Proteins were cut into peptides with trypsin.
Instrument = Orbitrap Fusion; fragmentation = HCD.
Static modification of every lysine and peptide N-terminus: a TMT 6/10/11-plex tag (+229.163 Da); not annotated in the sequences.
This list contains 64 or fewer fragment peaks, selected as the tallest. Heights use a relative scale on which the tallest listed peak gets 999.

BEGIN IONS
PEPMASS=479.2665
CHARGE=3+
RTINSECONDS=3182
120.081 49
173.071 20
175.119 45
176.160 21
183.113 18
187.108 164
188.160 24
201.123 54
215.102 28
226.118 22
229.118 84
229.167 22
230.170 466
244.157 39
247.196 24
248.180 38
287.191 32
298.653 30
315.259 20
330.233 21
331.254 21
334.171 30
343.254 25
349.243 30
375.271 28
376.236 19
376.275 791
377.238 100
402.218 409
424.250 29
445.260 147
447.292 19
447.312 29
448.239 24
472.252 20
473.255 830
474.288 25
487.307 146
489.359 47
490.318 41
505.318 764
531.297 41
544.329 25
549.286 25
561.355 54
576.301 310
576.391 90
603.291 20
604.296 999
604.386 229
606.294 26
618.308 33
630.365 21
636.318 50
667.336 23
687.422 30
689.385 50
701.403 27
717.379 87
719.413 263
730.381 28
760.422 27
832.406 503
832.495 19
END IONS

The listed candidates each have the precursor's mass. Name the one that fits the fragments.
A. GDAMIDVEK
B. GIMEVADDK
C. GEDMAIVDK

Option: A; peptide: GDAMIDVEK. b and y ions with a match: 11 for A, 2 for B and 2 for C.

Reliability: confident
What each peak is:
DV-CO internal	187.108
ID-CO internal	201.123
DV internal	215.102
ID internal	229.118
cleaved tag	230.170
y2-H2O^2+	244.157
b1	287.191
y1	376.275
b2	402.218
a3	445.260
b3	473.255
y2-H2O	487.307
y2	505.318
a4	576.301
b4	604.296
y3	604.386
a5	689.385
y4-H2O	701.403
b5	717.379
y4	719.413
b6	832.406
y5	832.495